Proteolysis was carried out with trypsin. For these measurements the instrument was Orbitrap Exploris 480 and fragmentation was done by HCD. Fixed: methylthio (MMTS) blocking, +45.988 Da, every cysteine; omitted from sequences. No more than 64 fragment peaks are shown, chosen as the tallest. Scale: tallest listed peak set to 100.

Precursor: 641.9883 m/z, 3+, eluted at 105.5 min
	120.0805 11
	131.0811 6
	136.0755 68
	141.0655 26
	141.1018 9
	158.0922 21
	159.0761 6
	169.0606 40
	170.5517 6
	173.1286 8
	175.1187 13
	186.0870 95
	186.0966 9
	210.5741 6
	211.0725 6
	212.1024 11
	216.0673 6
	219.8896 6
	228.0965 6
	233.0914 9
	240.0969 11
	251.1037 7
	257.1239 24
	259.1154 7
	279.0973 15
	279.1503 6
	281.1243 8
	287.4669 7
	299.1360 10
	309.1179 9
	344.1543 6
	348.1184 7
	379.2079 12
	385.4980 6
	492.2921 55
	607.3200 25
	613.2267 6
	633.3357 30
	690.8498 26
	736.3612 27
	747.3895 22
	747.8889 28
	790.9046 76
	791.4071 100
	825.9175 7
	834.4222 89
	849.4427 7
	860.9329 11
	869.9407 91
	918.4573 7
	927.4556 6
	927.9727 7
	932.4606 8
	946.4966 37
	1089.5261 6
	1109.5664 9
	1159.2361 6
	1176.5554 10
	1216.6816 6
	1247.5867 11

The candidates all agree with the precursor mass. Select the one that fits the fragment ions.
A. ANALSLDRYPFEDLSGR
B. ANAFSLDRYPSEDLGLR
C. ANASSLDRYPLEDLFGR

(C)

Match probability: 99%
Identified fragments:
m/z 120.0805: immonium F
m/z 131.0811: int(AS-CO)
m/z 136.0755: immonium Y
m/z 141.0655: int(AS-H2O)
m/z 158.0922: a2
m/z 159.0761: int(AS)
m/z 169.0606: b2-NH3
m/z 175.1187: y1
m/z 186.0870: b2
m/z 240.0969: b3-NH3
m/z 257.1239: b3
m/z 344.1543: b4
m/z 379.2079: y3
m/z 492.2921: y4
m/z 607.3200: y5
m/z 633.3357: y10^2+
m/z 690.8498: y11^2+
m/z 736.3612: y6
m/z 747.3895: y12^2+
m/z 747.8889: y12^2+ iso1
m/z 790.9046: y13^2+
m/z 791.4071: y13^2+ iso1
m/z 834.4222: y14^2+
m/z 849.4427: y7
m/z 860.9329: y15-H2O^2+
m/z 869.9407: y15^2+
m/z 946.4966: y8
m/z 1109.5664: y9